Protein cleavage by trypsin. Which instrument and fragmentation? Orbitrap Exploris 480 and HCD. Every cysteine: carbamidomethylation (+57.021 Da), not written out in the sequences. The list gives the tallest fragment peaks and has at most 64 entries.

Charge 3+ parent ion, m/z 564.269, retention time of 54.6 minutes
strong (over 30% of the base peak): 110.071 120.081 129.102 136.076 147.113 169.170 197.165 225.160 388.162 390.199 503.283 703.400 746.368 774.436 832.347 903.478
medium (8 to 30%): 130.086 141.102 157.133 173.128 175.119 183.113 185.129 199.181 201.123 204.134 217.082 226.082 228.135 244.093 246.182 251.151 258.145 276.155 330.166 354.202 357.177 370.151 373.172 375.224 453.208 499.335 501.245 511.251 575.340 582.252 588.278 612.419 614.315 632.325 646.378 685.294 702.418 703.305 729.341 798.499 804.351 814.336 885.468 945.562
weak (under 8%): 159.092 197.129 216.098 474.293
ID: SYHLSDELNELNEK - almost certain, 99%
Modified residues: none
Molecular formula: C72H111N19O28
Matched intensity: 42%
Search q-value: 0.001
Neutral mass: 1689.785 Da
Order not shown by the fragments: S1-H3
Peaks accounted for: 832.347: b7, 129.102: y1-H2O, 746.368: y6, 110.071: imm(H), 388.162: b3, 136.076: imm(Y), 147.113: y1, 503.283: y4, 390.199: y3, 703.305: b6, 632.325: y5, 729.341: y6-NH3, 501.245: b4, 130.086: y1-NH3, 258.145: y2-H2O, 276.155: y2, 804.351: a7, 357.177: internal ELN, 588.278: b5, 373.172: y3-NH3, 370.151: b3-H2O, 814.336: b7-H2O, 614.315: y5-H2O, 453.208: internal HLSD, 685.294: b6-H2O